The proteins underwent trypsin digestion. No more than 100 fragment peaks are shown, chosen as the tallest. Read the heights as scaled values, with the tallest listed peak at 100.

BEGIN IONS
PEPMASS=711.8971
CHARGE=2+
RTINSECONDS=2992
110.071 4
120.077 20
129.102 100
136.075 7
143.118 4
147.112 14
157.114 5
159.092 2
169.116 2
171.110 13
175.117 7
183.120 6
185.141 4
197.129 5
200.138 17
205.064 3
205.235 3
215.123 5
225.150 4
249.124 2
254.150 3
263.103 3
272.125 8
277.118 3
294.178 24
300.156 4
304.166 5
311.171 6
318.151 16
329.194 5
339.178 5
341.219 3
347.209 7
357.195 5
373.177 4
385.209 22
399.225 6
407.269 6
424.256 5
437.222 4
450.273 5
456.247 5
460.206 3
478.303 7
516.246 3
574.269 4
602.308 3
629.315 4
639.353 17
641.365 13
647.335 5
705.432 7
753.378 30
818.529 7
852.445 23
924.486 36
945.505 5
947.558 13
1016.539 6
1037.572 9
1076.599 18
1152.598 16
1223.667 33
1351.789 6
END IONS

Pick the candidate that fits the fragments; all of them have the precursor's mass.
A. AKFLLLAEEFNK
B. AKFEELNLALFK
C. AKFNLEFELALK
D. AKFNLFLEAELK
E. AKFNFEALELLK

B. Matched fragment ions of the b and y series: 6 for A, 14 for B, 6 for C, 6 for D and 6 for E.

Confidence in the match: 90%
Fragment matches: y1 147.11, y2 294.18, y3 407.27, y4 478.30, y6 705.43, y7 818.53, y8 947.56, y9 1076.60, y10 1223.67, y11 1351.79, b2 200.14, b3 347.21, b8 945.51, b9 1016.54, y1-18 129.10, b3-18 329.19, LNL internal 341.22
Probable co-eluting peptide: LGVDIAVDSTGVFK/2 at m/z 710.89, with b4 385.21, y4 450.27, y7 753.38, y8 852.45